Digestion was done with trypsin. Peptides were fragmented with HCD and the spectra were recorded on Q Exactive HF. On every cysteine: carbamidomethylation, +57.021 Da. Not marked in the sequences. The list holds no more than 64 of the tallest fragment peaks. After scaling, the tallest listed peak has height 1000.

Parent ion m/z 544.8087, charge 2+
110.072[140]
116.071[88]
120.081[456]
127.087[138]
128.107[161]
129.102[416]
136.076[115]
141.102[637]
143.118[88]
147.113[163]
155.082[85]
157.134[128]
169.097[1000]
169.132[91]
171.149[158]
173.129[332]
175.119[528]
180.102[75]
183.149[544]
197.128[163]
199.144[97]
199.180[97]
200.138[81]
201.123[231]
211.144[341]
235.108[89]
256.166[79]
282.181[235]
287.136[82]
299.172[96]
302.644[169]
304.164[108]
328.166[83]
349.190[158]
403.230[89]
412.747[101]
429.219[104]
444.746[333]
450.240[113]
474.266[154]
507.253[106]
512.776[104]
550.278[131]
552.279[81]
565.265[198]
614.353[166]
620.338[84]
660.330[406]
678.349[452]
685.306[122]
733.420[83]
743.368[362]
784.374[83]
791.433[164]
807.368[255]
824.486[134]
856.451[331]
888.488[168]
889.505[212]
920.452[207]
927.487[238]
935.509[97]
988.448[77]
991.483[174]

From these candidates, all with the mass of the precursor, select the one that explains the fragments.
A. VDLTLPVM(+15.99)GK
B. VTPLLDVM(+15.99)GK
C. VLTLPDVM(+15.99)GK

Pick B, VTPLLDVM(+15.99)GK. b and y ion matches: 2 for A, 8 for B and 3 for C.

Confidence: 0.99
Peaks accounted for: {"y1-H2O+": 129.102, "y1+": 147.113, "a2+": 173.129, "b2+": 201.123, "y8-CH4SO++": 412.747, "y8++": 444.746, "y4+": 450.240, "y5+": 565.265, "y6-CH4SO+": 614.353, "y6+": 678.349, "y7+": 791.433, "y8-CH4SO+": 824.486, "y8+": 888.488}